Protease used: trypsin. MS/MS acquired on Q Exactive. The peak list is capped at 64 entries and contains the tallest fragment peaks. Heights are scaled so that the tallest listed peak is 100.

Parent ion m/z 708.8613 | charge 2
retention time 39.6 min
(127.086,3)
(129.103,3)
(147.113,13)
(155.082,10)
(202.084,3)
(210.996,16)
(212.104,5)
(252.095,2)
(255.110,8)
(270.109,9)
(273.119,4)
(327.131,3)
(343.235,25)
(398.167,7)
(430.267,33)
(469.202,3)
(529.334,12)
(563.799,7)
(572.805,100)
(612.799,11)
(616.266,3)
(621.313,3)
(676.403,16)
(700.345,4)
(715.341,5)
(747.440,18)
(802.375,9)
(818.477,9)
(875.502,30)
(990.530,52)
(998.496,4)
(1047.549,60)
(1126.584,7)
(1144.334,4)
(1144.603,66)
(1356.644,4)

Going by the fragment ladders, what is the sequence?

The precursor appears at m/z 708.8613 with charge 2+; its neutral mass is 1415.708 Da.

The y-ion series, read from the C-terminus, with a start of 19.018 (water plus a proton):
y1 147.113: +128.095 = K
y3 343.235: +196.122 = perhaps P + V (order unknown)
y4 430.267: +87.032 = S
y5 529.334: +99.067 = V
y6 676.403: +147.069 = F
y7 747.440: +71.037 = A
y8 818.477: +71.037 = A
y9 875.502: +57.025 = G
y10 990.530: +115.028 = a mass that would fit D
y11 1047.549: +57.019 = G
y12 1144.603: +97.054 = P
Delta (MH+ - last y): 272.11 = a gap, left open

What the steps support is {272.11}PG{115.028}GAAFVS{196.122}K; they leave the rest open.

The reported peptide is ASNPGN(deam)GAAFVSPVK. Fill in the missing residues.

ASN accounts for the 272.11 gap (calc. 272.112).
N(deam) accounts for the 115.028 gap (calc. 115.027).
PV accounts for the 196.122 gap (calc. 196.121).
Peptide mass: 1415.704 Da (calculated).

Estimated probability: 99%
Labelled peaks: 127.09 = PG-CO internal, 129.10 = y1-H2O, 147.11 = y1, 155.08 = PG internal, 202.08 = SN internal, 212.10 = NP internal, 255.11 = b3-H2O, 270.11 = PGN(deam) internal, 273.12 = b3, 327.13 = PGN(deam)G internal, 343.24 = y3, 398.17 = PGN(deam)GA internal, 430.27 = y4, 469.20 = PGN(deam)GAA internal, 529.33 = y5, 563.80 = y12-H2O 2+, 572.81 = y12 2+, 621.31 = y13-NH3 2+, 676.40 = y6, 700.35 = parent-NH3 2+, 747.44 = y7, 818.48 = y8, 875.50 = y9, 990.53 = y10, 1047.55 = y11, 1126.58 = y12-H2O, 1144.60 = y12